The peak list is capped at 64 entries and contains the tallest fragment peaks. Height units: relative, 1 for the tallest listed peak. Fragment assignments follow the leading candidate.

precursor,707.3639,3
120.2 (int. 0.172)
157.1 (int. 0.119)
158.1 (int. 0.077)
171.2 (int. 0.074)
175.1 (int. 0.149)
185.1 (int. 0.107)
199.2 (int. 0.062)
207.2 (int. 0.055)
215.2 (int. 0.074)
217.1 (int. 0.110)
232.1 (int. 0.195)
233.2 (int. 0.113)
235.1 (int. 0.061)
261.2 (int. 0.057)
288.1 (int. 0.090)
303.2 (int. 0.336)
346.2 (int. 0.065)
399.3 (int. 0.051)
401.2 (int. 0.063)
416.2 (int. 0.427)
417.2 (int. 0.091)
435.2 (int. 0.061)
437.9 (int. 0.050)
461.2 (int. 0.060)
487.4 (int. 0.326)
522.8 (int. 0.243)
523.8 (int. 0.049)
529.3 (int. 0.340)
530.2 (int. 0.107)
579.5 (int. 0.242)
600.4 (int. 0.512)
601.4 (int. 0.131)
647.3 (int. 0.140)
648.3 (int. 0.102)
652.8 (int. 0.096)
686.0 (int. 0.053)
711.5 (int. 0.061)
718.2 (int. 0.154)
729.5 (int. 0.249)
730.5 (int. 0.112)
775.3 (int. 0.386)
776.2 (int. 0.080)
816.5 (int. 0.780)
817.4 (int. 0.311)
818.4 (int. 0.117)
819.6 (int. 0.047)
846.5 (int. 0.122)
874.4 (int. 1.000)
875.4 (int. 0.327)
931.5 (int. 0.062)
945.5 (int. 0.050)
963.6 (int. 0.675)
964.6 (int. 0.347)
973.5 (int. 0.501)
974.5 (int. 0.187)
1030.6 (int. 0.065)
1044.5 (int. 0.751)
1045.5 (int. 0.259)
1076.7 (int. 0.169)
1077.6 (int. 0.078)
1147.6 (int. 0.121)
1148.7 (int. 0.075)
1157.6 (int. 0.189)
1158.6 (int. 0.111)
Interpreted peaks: Imm-F = 120.2, y1-H2O = 157.1, y1 = 175.1, a2 = 199.2, y2-NH3 = 215.2, y2 = 232.1, y3 = 303.2, y4-NH3 = 399.3, y4 = 416.2, y4 M+1 = 417.2, b9²⁺ = 437.9, b4 = 461.2, b10²⁺ = 487.4, b11²⁺ = 522.8, y5 = 529.3, y5 M+1 = 530.2, b12²⁺ = 579.5, y6 = 600.4, y6 M+1 = 601.4, b6 = 647.3, b13²⁺ = 652.8, y7-H2O = 711.5, b7 = 718.2, y7 = 729.5, y7 M+1 = 730.5, b8 = 775.3, b8 M+1 = 776.2, y8 = 816.5, y8 M+1 = 817.4, a9 = 846.5, b9 = 874.4, b9 M+1 = 875.4, y9 = 963.6, y9 M+1 = 964.6, b10 or b20²⁺ = 973.5, b11 = 1044.5, b11 M+1 = 1045.5, y10 = 1076.7, y10 M+1 = 1077.6, y11 = 1147.6, y11 M+1 = 1148.7, b12 = 1157.6, b12 M+1 = 1158.6
Candidate sequences:
1. (pyro)-QDPHGEAGVVAIFSEALLAGR | 99%
PTMs: cyclisation to pyroglutamate on the N-terminus | Molecular formula: C94H146N26O30 | Theoretical neutral mass: 2119.0698 Da | Mass error: +0.0 ppm | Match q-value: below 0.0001 | Observed mass: 2119.070 Da

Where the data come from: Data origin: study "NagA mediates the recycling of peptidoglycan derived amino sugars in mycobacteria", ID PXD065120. The material is from Mycolicibacterium smegmatis. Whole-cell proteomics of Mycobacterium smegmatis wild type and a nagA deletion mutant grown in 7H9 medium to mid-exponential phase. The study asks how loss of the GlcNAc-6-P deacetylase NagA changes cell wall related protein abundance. Recorded for this sample: material: whole cells; medium: Middlebrook 7H9; time: mid-exponential phase (OD600 0.8); genotype: wild type. Protease for the digest: trypsin. Note that the instrument was Orbitrap Fusion. Fragment tolerance: 0.5 m/z.